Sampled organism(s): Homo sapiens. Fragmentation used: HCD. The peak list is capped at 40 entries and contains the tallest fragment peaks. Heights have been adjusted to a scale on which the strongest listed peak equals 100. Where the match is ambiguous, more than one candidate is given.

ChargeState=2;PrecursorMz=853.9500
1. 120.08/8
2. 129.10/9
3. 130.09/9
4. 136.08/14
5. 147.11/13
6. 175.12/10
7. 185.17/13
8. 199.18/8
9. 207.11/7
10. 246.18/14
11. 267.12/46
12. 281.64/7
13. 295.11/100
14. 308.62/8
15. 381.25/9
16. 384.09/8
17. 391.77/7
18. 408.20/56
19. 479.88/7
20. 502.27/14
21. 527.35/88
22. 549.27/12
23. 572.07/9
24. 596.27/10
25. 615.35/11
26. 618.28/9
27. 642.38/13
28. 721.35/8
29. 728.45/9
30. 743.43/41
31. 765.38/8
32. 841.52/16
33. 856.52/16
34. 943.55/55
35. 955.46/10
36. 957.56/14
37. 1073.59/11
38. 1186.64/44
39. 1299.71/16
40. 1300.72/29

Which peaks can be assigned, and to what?
* 147.11 = y1+
* 246.18 = y2+
* 527.35 = y5+
* 642.38 = y6+
* 743.43 = y7+
* 856.52 = y8+
* 943.55 = y9+
* 1186.64 = y11+
* 1299.71 = y12+
* 295.11 = b2+
* 408.20 = b3+
* 129.10 = y1-H2O+
* 130.09 = y1-NH3+
* 267.12 = a2+
* 381.25 = int PAIV
* 136.08 = immonium Y

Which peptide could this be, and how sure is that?
MYILNESLTDPAIVK, 90%